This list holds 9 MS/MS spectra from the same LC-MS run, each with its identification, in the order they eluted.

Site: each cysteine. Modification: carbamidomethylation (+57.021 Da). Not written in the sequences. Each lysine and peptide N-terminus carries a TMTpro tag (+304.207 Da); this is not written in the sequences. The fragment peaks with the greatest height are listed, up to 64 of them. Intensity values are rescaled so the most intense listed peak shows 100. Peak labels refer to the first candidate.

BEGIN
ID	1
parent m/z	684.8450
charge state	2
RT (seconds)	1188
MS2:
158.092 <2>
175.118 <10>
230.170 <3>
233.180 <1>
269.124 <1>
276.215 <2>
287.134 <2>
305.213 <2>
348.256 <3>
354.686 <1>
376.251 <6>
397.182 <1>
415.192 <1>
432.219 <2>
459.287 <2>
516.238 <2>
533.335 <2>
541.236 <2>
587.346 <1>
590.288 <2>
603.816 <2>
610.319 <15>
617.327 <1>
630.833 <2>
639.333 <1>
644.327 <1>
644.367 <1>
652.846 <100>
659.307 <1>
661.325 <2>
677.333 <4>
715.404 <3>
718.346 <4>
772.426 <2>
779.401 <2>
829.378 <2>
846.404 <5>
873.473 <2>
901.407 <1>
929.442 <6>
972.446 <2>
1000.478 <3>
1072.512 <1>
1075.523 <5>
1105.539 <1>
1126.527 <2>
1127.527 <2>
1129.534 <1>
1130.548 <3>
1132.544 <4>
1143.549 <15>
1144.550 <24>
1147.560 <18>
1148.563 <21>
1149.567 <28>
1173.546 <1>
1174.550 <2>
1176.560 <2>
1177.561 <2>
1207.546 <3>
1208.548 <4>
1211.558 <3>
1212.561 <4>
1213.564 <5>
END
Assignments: 652.85 parent-CH4SO^2, 175.12 y1, 376.25 b1, 929.44 y9-CH4SO, 846.40 y8, 718.35 y7, 348.26 a1, 715.40 b5-CH4SO, 459.29 b2-CH4SO, 305.21 cleaved tag, 158.09 y1-NH3, 873.47 b7-CH4SO, 829.38 y8-NH3, 590.29 y5, 432.22 y3, 772.43 b6-CH4SO, 1177.56 b9-H2O iso1, 1176.56 b9-H2O, 661.33 y6, 516.24 y4-NH3, 287.13 y2-NH3, 779.40 b5, 587.35 b3-CH4SO, 644.37 b4-CH4SO, 415.19 y3-NH3
What it could be:
1. AM(+15.99)QGAGTQER (confidence 90%)
Cleavages seen: 7 of 9; Taxon: Homo sapiens; Precursor neutral mass: 1367.675 Da; Residues the ladder does not order: G6-T7, Q8-E9

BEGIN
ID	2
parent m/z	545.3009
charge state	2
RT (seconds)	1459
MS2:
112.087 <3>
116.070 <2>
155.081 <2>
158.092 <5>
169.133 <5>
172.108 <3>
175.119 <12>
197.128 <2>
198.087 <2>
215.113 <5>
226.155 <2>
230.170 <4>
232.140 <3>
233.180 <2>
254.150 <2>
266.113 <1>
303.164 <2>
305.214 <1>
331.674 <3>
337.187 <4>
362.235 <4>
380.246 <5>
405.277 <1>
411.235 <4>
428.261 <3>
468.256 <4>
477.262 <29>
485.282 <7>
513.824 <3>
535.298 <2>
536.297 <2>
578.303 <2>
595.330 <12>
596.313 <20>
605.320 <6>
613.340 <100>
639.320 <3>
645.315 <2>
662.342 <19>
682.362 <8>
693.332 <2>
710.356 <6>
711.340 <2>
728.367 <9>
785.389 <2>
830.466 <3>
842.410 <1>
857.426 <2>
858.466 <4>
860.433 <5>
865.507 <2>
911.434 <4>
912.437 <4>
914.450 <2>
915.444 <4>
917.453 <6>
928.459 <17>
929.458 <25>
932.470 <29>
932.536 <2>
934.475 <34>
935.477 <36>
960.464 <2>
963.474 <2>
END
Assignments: 613.34 y6, 477.26 b2, 596.31 y6-NH3, 662.34 b4, 175.12 y1, 728.37 y7, 485.28 y5, 605.32 b3, 710.36 y7-H2O, 158.09 y1-NH3, 169.13 internal PV-CO, 215.11 y2-NH3, 468.26 y5-NH3, 411.24 y4-NH3, 858.47 b6, 362.24 b1, 428.26 y4, 232.14 y2, 112.09 imm. R-NH3, 830.47 a6, 645.32 b4-NH3, 711.34 y7-NH3, 254.15 internal GPV, 155.08 internal GP, 536.30 parent-H2O^2, 197.13 internal PV, 305.21 cleaved tag
What it could be:
1. GDQGPVGR (confidence 99%)
Cleavages seen: 6 of 7; Taxon: Homo sapiens; Precursor neutral mass: 1088.587 Da; Residues the ladder does not order: P5-V6

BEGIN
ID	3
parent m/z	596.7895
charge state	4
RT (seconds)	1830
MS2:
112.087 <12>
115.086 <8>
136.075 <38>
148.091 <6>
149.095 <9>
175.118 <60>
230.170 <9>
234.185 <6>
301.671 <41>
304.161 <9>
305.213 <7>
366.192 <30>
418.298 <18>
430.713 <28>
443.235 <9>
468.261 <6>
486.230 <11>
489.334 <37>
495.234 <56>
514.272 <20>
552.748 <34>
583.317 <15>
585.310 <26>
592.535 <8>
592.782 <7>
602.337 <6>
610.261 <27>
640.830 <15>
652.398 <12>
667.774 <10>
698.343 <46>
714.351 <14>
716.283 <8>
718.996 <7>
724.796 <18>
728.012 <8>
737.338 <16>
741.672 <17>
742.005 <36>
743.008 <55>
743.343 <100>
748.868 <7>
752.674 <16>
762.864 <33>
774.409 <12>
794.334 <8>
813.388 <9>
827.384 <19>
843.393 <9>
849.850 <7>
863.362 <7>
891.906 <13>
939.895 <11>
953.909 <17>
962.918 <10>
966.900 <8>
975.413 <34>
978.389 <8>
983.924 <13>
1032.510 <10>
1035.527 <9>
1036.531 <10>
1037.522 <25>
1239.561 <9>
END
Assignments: 175.12 y1, 495.23 y8^2, 698.34 b9^2, 301.67 y5^2, 136.08 imm. Y, 489.33 b2, 552.75 y9^2, 975.41 y16-NH3^2, 762.86 b10^2, 366.19 y6^2, 430.71 y7^2, 610.26 y10^2, 585.31 y5-NH3, 514.27 y4-NH3, 827.38 b11^2, 418.30 b1, 724.80 y12^2, 640.83 b8^2, 583.32 b7^2, 714.35 y6-NH3, 983.92 y16^2, 891.91 b12^2, 652.40 b3, 112.09 imm. R-NH3, 486.23 y8-H2O^2, 939.90 y15-NH3^2, 667.77 y11^2, 304.16 y2, 443.24 y3-NH3, 843.39 y7-NH3, 716.28 y12-NH3^2, 794.33 y13-NH3^2, 592.54 parent-NH3^4, 592.78 parent-NH3^4 iso1, 305.21 cleaved tag, 602.34 y5
What it could be:
1. IAYQRNDDDEEEAARER (confidence 99%)
Cleavages seen: 13 of 16; Taxon: Homo sapiens; Precursor neutral mass: 2383.129 Da; Residues the ladder does not order: Q4-R5, A13-R15

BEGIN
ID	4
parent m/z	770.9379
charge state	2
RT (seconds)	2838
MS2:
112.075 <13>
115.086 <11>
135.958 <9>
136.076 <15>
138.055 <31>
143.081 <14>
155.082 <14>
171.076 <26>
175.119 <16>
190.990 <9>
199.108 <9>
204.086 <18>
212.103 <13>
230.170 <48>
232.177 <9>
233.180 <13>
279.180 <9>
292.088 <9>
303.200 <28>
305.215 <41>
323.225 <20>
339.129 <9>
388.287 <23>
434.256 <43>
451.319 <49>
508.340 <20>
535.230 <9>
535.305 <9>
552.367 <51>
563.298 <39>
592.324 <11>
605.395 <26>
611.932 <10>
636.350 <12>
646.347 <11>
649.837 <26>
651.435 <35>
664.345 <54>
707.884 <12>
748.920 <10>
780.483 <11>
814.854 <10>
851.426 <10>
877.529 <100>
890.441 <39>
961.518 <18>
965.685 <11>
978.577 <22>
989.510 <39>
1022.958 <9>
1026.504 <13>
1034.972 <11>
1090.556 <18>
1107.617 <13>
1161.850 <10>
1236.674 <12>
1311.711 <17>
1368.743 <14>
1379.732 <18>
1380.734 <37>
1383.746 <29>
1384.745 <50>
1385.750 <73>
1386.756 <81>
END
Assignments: 877.53 y5, 664.35 b3, 552.37 y2, 451.32 y1, 434.26 b1, 305.22 cleaved tag, 563.30 b2, 890.44 b5, 989.51 b6, 651.44 y3, 978.58 y6, 961.52 a6, 1090.56 b7, 1107.62 y7, 636.35 a3, 780.48 y4, 535.31 a2
What it could be:
1. EETPEVTK (confidence 99%)
Cleavages seen: 7 of 7; Taxon: Homo sapiens; Precursor neutral mass: 1539.861 Da; Residues the ladder does not order: none

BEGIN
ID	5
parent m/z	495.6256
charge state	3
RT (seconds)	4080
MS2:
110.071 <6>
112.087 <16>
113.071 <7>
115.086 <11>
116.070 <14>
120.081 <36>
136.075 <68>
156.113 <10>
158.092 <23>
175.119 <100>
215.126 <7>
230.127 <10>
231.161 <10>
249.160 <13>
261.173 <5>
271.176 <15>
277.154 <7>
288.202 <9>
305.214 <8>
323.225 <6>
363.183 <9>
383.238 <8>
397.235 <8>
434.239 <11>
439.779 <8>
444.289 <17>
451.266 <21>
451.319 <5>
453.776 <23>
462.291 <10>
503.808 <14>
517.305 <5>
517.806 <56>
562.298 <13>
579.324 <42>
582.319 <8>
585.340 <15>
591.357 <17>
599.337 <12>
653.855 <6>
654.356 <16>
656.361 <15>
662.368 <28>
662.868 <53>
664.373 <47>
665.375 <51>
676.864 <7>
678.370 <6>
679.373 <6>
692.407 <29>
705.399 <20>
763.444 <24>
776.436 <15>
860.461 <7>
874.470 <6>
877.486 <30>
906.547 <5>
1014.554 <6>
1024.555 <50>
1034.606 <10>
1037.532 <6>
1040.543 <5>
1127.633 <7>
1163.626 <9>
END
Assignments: 175.12 y1, 136.08 imm. Y, 517.81 b6^2, 1024.56 y8, 579.32 y4, 120.08 imm. F, 877.49 y7, 692.41 y5, 763.44 y6, 158.09 y1-NH3, 453.78 b5^2, 451.27 y3, 705.40 b3-NH3, 591.36 b2-NH3, 112.09 imm. R-NH3, 776.44 b4-NH3, 271.18 y2-NH3, 562.30 y4-NH3, 249.16 internal YL-CO, 599.34 b7^2, 434.24 y3-NH3, 1034.61 b6, 231.16 b1^2, 288.20 y2, 305.21 cleaved tag, 397.24 b4^2, 277.15 internal YL, 860.46 y7-NH3, 906.55 b5
What it could be:
1. RFNALQYLR (confidence 99%)
Cleavages seen: 8 of 8; Taxon: Homo sapiens; Precursor neutral mass: 1483.855 Da; Residues the ladder does not order: none

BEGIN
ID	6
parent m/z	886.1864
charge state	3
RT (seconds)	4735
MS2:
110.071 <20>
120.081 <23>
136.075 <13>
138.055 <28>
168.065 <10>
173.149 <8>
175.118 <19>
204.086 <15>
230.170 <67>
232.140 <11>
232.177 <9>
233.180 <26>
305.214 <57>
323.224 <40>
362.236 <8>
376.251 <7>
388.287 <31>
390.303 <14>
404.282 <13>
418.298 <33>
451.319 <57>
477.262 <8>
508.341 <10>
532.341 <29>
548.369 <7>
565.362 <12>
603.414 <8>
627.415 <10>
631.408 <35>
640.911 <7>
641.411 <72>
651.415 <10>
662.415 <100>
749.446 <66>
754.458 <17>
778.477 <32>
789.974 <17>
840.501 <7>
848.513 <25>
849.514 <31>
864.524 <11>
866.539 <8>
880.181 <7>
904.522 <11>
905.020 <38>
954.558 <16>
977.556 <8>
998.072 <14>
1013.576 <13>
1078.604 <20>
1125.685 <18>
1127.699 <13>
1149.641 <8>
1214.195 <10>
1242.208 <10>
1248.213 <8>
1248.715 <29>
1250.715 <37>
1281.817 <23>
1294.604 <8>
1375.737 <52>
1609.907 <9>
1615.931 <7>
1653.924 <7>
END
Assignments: 662.42 y3, 641.41 b6^2, 749.45 y4, 451.32 y1, 305.21 cleaved tag, 1375.74 y10, 905.02 b11^2, 631.41 b3, 418.30 b1, 778.48 b4, 849.51 b5, 532.34 b2, 848.51 y5, 1281.82 b6, 120.08 imm. F, 1078.60 y7, 789.97 b9^2, 754.46 b8^2, 954.56 b12^2, 390.30 a1, 998.07 b13^2, 1013.58 y13^2, 565.36 y2, 904.52 y11^2, 651.42 internal FAK, 977.56 y6, 603.41 a3, 1149.64 y8, 880.18 parent-H2O^3, 840.50 b10^2
What it could be:
1. LNVFAKPEATEVSPNK (confidence 99%)
Cleavages seen: 14 of 15; Taxon: Homo sapiens; Precursor neutral mass: 2655.537 Da; Residues the ladder does not order: P7-E8

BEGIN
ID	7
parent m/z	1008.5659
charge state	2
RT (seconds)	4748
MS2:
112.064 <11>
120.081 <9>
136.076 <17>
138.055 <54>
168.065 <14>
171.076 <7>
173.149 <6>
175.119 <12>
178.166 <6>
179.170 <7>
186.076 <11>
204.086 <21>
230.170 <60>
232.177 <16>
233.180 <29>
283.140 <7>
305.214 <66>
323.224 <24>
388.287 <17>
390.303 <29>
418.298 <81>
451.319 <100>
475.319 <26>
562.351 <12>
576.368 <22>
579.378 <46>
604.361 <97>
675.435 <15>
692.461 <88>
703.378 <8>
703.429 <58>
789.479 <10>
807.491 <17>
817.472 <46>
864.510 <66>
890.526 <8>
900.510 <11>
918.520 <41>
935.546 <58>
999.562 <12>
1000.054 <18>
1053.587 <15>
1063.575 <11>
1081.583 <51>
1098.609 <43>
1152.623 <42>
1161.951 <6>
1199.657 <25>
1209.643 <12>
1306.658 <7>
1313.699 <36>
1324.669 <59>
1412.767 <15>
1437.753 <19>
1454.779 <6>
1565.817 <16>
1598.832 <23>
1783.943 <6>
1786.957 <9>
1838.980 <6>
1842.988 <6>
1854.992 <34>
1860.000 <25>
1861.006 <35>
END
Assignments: 451.32 y1, 604.36 b3, 692.46 y3, 418.30 b1, 864.51 y5, 305.21 cleaved tag, 1324.67 b10, 703.43 b4, 935.55 y6, 1081.58 b7, 817.47 b5, 579.38 y2, 1098.61 y7, 1152.62 b8, 918.52 b6, 1313.70 y9, 390.30 a1, 475.32 b2, 1199.66 y8, 1598.83 y12, 576.37 a3, 1437.75 b11, 1000.05 parent-NH3^2, 807.49 y4, 136.08 imm. Y, 1565.82 b12, 1053.59 a7, 675.44 y3-NH3, 1412.77 y10, 999.56 parent-H2O^2, 1209.64 b9, 562.35 y2-NH3, 900.51 b6-H2O, 1063.58 b7-H2O, 789.48 y4-H2O, 890.53 a6, 1306.66 b10-H2O
What it could be:
1. LGEVNTYAGDLQK (confidence 99%)
Cleavages seen: 12 of 12; Taxon: Homo sapiens; Precursor neutral mass: 2015.117 Da; Residues the ladder does not order: none

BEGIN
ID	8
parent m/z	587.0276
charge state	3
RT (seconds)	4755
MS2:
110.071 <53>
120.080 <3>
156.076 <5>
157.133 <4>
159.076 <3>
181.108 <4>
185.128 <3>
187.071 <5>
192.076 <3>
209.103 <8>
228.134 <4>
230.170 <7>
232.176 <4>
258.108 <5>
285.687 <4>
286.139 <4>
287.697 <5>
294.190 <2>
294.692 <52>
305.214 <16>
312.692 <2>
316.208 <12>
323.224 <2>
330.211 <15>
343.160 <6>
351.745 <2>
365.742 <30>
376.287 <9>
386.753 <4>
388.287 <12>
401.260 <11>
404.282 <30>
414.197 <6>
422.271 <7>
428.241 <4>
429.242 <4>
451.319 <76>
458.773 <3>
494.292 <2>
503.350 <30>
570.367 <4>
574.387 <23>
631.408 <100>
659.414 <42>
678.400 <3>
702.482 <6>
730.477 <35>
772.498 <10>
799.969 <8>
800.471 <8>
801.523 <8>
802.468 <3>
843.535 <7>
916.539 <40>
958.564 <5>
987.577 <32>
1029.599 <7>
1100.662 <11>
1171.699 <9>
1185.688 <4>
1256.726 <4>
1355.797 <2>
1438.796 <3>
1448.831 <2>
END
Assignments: 451.32 y1, 110.07 imm. H, 294.69 y2^2, 659.41 y3, 987.58 b8, 305.21 cleaved tag, 330.21 y3^2, 1100.66 b9, 772.50 y4, 1171.70 b10, 209.10 internal AH, 386.75 y4^2, 157.13 internal LA-CO, 181.11 internal AH-CO, 570.37 y2-H2O, 185.13 internal LA
What it could be:
1. ALGSLPSGLAHK (confidence 90%)
Cleavages seen: 4 of 11; Taxon: Homo sapiens; Precursor neutral mass: 1758.061 Da; Residues the ladder does not order: A1-G8

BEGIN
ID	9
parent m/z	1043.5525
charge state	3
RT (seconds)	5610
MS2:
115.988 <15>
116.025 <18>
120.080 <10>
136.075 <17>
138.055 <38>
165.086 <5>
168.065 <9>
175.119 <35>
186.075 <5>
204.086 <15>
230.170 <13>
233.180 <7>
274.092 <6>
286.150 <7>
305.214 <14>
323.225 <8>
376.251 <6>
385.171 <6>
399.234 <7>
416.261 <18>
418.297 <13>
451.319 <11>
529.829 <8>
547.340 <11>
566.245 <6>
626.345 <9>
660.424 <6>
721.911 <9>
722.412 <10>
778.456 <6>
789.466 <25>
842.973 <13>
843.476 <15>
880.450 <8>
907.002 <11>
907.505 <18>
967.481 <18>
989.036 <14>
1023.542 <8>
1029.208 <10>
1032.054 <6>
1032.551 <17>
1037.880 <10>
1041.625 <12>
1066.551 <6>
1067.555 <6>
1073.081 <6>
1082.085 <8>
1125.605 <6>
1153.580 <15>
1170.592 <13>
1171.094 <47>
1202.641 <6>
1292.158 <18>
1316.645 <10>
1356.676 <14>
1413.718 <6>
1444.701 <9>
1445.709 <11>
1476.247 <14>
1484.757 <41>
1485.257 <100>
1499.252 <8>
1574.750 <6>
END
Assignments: 175.12 y1, 789.47 b4, 416.26 y3, 907.51 b13^2 iso1, 967.48 y8, 136.08 imm. Y, 843.48 b12^2 iso1, 1153.58 y10, 305.21 cleaved tag, 842.97 b12^2, 1170.59 y20^2, 418.30 b1, 1041.63 b6-NH3, 1445.71 y12 iso1, 547.34 b2, 907.00 b13^2, 722.41 b10^2 iso1, 1316.65 y11, 1037.88 parent-NH3^3, 721.91 b10^2, 1444.70 y12, 529.83 b6^2, 880.45 y7, 1023.54 b15-NH3^2, 286.15 y2-NH3, 399.23 y3-NH3, 778.46 b11^2, 660.42 b3, 385.17 internal PTGE, 1067.56 y9 iso1, 1032.05 b15^2, 1066.55 y9
What it could be:
1. LELELRPTGEIEQYSVSATYELQR (confidence 99%)
Cleavages seen: 15 of 23; Taxon: Homo sapiens; Precursor neutral mass: 3127.636 Da; Residues the ladder does not order: L5-R6, P7-E10, A18-E21, L22-Q23

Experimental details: Material from Homo sapiens was analysed. Proteins were digested with trypsin. Mass spectrometer: Orbitrap Exploris 480. Fragmentation method: HCD.